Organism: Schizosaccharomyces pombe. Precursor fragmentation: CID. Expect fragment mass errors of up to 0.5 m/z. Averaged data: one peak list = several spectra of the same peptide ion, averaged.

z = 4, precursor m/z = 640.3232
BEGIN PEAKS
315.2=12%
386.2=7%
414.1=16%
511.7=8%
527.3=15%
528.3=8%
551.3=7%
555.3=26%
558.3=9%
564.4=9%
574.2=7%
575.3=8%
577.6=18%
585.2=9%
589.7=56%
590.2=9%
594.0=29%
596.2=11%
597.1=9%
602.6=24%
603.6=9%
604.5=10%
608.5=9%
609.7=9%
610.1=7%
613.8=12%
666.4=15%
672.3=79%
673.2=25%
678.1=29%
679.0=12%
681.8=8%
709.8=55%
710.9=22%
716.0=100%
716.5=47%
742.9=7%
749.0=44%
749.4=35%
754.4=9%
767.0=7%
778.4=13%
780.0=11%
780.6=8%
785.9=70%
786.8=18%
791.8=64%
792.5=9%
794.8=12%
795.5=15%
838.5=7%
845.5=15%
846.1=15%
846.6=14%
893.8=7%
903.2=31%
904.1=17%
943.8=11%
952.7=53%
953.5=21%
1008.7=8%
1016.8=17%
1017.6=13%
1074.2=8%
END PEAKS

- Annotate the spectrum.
  315.2 → b_3
386.2 → a_4
414.1 → b_4
527.3 → b_5
551.3 → y_9 2+
602.6 → y_16 3+
681.8 → y_11 2+
709.8 → y_12 2+
716.0 → y_19 3+
749.0 → y_20 3+
754.4 → b_7
791.8 → y_21 3+
794.8 → y_14 2+
845.5 → y_15 2+
903.2 → y_16 2+
952.7 → y_17 2+
1016.8 → y_18 2+

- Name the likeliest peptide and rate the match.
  {"GEQVIQVDTGIGFLDHM(ox)YHALAK": "99%"}

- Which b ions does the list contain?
  b3, b4, b5 and b7.

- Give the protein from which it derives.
  Imidazoleglycerol-phosphate dehydratase (his5, P40374), residues 46 to 68.